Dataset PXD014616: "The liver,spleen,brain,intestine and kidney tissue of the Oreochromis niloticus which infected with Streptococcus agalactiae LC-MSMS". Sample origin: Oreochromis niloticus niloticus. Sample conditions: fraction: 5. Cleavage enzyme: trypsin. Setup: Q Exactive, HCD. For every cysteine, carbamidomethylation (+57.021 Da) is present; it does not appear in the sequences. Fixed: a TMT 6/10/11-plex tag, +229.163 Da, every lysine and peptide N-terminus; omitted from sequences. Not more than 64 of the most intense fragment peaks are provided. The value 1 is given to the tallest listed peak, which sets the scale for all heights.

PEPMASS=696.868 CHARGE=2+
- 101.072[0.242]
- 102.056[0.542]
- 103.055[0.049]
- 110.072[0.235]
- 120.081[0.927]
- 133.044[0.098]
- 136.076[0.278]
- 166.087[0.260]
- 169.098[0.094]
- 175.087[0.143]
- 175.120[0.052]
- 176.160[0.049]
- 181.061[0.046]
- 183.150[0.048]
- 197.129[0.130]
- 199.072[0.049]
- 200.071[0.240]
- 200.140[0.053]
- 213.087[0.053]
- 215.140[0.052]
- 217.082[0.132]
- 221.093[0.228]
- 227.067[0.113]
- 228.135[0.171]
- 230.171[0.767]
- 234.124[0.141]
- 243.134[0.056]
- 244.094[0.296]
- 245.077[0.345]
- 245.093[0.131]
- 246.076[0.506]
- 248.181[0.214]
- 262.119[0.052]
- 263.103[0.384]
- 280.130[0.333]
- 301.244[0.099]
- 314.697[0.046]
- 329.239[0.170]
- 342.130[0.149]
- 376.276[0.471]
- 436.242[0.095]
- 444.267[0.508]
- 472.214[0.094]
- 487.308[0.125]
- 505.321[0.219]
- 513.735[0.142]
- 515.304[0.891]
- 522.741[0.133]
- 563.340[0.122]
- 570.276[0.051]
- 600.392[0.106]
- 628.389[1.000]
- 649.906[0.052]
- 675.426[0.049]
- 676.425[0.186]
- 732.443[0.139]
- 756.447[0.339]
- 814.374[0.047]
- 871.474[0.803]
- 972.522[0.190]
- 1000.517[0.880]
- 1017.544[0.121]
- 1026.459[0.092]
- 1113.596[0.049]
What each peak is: imm(Q) 101.072, imm(E) 102.056, imm(F) 120.081, y_1 166.087, int. IN-CO 200.140, int. EI-CO 215.140, int. DE-CO 217.082, int. DE-H2O 227.067, int. IN 228.135, cleaved tag 230.171, int. EI 243.134, int. QD 244.094, int. DE 245.077, y_2-H2O 262.119, y_2-NH3 263.103, y_2 280.130, a_1 301.244, b_1 329.239, b_2 444.267, a_3 487.308, b_3 515.304, a_4 600.392, b_4 628.389, b_5 756.447, b_6 871.474, a_7 972.522, b_7 1000.517, b_8 1113.596
Hits: {"VDALQDEINF": "99%"}
Monoisotopic mass: 1391.7136 Da | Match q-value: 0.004 | Specificity: one end was not made by the enzyme | Order not fixed by the main ion series: none